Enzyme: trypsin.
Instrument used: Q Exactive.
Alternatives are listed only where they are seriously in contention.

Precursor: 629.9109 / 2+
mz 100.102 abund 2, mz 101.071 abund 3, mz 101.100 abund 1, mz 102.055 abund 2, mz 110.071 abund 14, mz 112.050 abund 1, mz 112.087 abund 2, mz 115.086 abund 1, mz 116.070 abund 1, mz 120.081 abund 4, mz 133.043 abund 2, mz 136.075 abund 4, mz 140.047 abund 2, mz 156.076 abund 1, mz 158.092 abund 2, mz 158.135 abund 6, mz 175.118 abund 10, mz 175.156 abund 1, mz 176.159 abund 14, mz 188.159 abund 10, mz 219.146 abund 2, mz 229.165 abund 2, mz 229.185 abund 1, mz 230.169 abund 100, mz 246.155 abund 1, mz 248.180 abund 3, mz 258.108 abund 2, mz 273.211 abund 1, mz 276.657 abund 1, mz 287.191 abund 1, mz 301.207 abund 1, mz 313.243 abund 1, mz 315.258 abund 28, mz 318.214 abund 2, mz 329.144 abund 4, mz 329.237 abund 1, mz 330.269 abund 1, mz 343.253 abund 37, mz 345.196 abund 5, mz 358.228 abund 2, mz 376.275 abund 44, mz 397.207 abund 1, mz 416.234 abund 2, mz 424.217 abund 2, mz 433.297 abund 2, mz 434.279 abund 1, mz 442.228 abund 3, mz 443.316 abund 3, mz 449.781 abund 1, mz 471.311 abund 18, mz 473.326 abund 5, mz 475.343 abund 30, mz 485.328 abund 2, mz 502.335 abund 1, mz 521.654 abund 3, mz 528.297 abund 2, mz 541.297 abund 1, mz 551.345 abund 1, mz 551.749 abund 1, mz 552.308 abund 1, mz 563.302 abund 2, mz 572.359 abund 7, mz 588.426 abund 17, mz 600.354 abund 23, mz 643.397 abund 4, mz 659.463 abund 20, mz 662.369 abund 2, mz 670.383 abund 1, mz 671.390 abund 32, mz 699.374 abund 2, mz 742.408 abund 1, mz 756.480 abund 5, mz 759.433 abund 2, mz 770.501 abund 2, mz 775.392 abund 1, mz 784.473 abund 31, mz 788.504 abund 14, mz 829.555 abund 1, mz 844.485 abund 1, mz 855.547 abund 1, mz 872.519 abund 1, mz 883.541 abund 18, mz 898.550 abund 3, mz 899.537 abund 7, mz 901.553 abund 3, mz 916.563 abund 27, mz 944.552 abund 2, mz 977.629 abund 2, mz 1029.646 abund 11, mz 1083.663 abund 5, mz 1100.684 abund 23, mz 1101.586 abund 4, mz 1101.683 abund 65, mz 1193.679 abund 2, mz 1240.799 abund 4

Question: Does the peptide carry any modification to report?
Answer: Yes. Modification(s): a TMT 6/10/11-plex tag on the N-terminus and a TMT 6/10/11-plex tag on K7.

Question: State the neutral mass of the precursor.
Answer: Multiplying (m/z − 1.00728) by 2 gives a neutral mass of 1257.807 Da.

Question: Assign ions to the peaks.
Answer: 376.275 is y1 +K(tmt), 475.343 is y2 +V, 588.426 is y3 +I, 659.463 is y4 +A, 788.504 is y5 +E, 916.563 is y6 +Q, 343.253 is b1 +(tmt)-I, 471.311 is b2 +Q, 600.354 is b3 +E, 671.390 is b4 +A, 784.473 is b5 +I, 883.541 is b6 +V, 770.501 is y5-H2O, 898.550 is y6-H2O, 899.537 is y6-NH3, 449.781 is y6-H2O++, 315.258 is a1, 443.316 is a2, 572.359 is a3, 643.397 is a4, 756.480 is a5, 855.547 is a6, 258.108 is int. QE, 329.144 is int. QEA, 442.228 is int. QEAI, 101.071 is Imm-Q, 102.055 is Imm-E, 230.169 is tag ion

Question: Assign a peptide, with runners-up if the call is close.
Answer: (tmt)-IQEAIVK(tmt) (prob. 99%)

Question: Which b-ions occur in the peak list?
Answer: b1, b2, b3, b4, b5 and b6.